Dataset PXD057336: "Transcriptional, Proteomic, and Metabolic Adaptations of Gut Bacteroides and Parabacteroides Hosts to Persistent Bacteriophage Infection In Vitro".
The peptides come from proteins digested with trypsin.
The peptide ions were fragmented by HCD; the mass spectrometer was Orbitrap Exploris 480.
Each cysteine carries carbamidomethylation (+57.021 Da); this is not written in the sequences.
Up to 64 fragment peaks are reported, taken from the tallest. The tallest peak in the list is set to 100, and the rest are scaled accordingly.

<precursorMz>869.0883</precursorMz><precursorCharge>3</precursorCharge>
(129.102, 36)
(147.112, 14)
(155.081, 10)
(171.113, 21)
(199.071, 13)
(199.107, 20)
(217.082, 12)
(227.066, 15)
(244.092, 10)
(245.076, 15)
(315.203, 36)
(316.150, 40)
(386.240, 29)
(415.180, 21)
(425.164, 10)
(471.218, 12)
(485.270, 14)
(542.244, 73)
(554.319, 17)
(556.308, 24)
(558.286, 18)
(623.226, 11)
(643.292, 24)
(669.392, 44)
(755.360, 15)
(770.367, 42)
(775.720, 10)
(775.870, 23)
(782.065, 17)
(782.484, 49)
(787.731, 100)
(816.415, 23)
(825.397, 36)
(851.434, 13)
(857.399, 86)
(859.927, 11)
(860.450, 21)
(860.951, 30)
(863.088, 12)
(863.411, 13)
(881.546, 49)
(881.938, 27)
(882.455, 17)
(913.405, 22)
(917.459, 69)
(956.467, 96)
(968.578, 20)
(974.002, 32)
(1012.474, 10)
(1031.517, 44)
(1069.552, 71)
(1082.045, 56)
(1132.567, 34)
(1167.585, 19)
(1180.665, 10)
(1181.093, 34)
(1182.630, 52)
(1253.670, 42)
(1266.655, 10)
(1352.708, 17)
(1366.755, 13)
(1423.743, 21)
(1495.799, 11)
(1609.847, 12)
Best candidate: EDPTTDIAIVGHTDKVGTYEANMK (secure, 99%)
PTMs: none
Formula: C111H177N29O41S
Calculated mass: 2604.2377 Da
Backbone bonds with an ion: 12 of 23
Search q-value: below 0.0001
Measured neutral mass: 2604.243 Da
Assigned peaks:
129.102  y1-H2O
147.112  y1
217.082  a2
227.066  b2-H2O
245.076  b2
415.180  DPTT internal
425.164  b4-H2O
775.870  y14^2
787.731  y22^3
825.397  y15^2
863.088  parent-H2O^3
863.411  parent-NH3^3
881.938  y16^2
913.405  y8
917.459  y17^2
956.467  b9
974.002  y18^2
1012.474  y9
1031.517  y19^2
1082.045  y20^2
1132.567  y21^2
1181.093  y22^2
Further peaks fit a co-eluting peptide: KNELALIVSPDGDAPAK/2 at m/z 869.47, with y3 315.203, y4 386.240, b4 485.270, b5 556.308, y6 558.286, b6 669.392, y8 770.367, y9 857.399, b8 881.546, b9 968.578, y11 1069.552, y12 1182.630, y13 1253.670, b13 1352.708, y14 1366.755, b14 1423.743, y15 1495.799, y16 1609.847